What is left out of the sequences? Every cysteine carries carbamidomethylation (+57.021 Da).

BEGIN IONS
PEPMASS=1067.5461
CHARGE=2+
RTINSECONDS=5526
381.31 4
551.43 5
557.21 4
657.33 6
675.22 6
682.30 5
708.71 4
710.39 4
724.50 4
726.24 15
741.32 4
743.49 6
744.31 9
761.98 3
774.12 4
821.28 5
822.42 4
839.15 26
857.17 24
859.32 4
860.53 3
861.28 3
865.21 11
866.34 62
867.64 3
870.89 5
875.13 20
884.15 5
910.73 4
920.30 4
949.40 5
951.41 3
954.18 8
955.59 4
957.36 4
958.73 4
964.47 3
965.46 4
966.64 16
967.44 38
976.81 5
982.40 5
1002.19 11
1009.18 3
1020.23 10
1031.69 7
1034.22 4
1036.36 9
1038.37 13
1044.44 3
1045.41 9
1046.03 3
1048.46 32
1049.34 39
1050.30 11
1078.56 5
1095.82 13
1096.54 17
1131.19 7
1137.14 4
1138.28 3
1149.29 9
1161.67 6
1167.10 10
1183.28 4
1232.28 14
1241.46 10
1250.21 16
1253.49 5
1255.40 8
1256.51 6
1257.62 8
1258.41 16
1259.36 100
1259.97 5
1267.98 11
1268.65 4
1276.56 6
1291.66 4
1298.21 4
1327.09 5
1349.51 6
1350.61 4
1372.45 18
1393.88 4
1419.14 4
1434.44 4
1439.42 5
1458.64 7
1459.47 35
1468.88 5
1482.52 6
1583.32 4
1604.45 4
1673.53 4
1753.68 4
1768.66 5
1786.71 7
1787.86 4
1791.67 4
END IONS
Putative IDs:
  MTLDTLSIYETPSMGLLDK(+6.02) (confidence 99%)
Formula: C87[13C]6H154N20O32S2
Monoisotopic mass: 2133.0681 Da
Precursor error: +4.5 ppm
Cleavages seen: 10 of 18
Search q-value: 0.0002
Species: Mus musculus
Assigned peaks:
- 682.30: y6
- 866.34: y8
- 967.44: y9
- 1096.54: y10
- 1259.36: y11
- 1372.45: y12
- 1459.47: y13
- 1673.53: y15
- 1002.19: y18++
- 675.22: b6
- 875.13: b8
- 1038.37: b9
- 1167.10: b10
- 1753.68: b16
- 949.40: y9-H2O
- 1241.46: y11-H2O
- 744.31: b7-H2O
- 857.17: b8-H2O
- 1020.23: b9-H2O
- 1149.29: b10-H2O
- 1250.21: b11-H2O
- 1434.44: b13-H2O

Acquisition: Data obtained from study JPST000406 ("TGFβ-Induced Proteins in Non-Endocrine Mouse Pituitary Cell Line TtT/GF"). Sample source (organism): Mus musculus. Sample details: strain: TtT/GF; material: cultured cells; silac mix: vehicle (light) and SB431542 TGFβ receptor I inhibitor (heavy); fraction: fraction 2. Protease used: trypsin. MS used: LTQ Orbitrap. Expect fragment mass errors of up to 0.5 m/z.